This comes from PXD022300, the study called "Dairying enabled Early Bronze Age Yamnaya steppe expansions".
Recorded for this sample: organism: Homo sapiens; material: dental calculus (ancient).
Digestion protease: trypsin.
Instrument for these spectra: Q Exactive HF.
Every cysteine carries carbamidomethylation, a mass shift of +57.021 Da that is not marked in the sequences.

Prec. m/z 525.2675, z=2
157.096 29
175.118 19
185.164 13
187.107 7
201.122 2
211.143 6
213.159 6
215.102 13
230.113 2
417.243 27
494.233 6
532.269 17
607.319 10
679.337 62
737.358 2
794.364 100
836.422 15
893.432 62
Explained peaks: 157.096 -> b2, 175.118 -> y1, 187.107 -> int. VD-CO, 215.102 -> int. VD, 417.243 -> y3, 532.269 -> y4, 679.337 -> y5, 794.364 -> y6, 893.432 -> y7
First choice: GVVDFDLER (prob. 99%)
Mods: none | Molecular formula: C46H72N12O16 | Share of listed intensity explained: 85% | Backbone bonds with an ion: 6 of 8 | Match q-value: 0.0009 | Neutral mass: 1048.520 Da | Order taken from the database: G1-V2, L7-E8